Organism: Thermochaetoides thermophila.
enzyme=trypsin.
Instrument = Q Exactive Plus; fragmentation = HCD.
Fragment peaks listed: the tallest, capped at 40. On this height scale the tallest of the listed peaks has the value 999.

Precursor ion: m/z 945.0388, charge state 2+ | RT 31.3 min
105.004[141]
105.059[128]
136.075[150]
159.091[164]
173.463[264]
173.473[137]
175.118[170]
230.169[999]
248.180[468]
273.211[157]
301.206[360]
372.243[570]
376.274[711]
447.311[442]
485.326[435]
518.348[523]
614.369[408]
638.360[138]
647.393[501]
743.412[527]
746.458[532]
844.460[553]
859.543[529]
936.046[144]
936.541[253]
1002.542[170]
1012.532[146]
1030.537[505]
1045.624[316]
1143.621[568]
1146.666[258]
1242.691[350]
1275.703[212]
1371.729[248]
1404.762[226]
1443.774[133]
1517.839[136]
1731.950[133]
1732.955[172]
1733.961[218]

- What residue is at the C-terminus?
  K, that is, lysine.

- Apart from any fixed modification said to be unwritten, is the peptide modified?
  Yes, as follows: a TMT 6/10/11-plex tag on the N-terminus and a TMT 6/10/11-plex tag on K13.

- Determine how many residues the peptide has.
  Its length is 13 residues.

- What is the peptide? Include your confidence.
  #1 [TMT6plex]-AAIEETWLVEAAK[TMT6plex] 99%

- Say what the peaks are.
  [(159.091, "W immonium"), (230.169, "whole tag"), (273.211, "a1"), (301.206, "b1"), (372.243, "b2"), (376.274, "y1"), (447.311, "y2"), (485.326, "b3"), (518.348, "y3"), (614.369, "b4"), (638.360, "y9++"), (647.393, "y4"), (743.412, "b5"), (746.458, "y5"), (844.460, "b6"), (859.543, "y6"), (1002.542, "a7"), (1012.532, "b7-H2O"), (1030.537, "b7"), (1045.624, "y7"), (1143.621, "b8"), (1146.666, "y8"), (1242.691, "b9"), (1275.703, "y9"), (1371.729, "b10"), (1404.762, "y10"), (1517.839, "y11")]

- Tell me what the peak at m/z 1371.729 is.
  m/z 1371.729 corresponds to b10, i.e. the first 10 residues (AAIEETWLVE), charge 1+.